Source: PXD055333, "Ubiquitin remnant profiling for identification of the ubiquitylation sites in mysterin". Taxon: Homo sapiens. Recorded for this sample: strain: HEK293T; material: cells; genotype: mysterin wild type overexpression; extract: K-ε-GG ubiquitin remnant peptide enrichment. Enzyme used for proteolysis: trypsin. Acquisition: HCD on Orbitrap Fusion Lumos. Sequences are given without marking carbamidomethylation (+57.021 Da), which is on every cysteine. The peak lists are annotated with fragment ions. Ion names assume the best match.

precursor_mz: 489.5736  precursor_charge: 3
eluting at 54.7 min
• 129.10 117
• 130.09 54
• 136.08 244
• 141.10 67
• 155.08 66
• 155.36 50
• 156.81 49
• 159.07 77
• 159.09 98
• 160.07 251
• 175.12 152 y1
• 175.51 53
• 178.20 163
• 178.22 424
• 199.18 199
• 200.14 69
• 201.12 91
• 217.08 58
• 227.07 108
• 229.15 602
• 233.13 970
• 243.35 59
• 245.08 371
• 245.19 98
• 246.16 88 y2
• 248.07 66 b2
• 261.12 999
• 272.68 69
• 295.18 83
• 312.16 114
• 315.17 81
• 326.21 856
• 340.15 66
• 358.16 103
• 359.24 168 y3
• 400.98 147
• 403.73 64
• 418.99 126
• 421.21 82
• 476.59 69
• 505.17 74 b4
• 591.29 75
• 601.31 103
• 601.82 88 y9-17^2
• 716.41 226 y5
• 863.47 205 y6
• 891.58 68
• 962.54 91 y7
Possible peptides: {"SCQEVFDK[+114.0429]LAR": 0.90}
Modified residues: a diglycine remnant of ubiquitin on K8
Formula: C61H99N19O21S
Calculated monoisotopic mass: 1465.6984 Da
Error: +0.4 ppm
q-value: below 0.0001
Observed mass: 1465.699 Da
Order not fixed by the main ion series: S1-C2, Q3-E4, D7-K8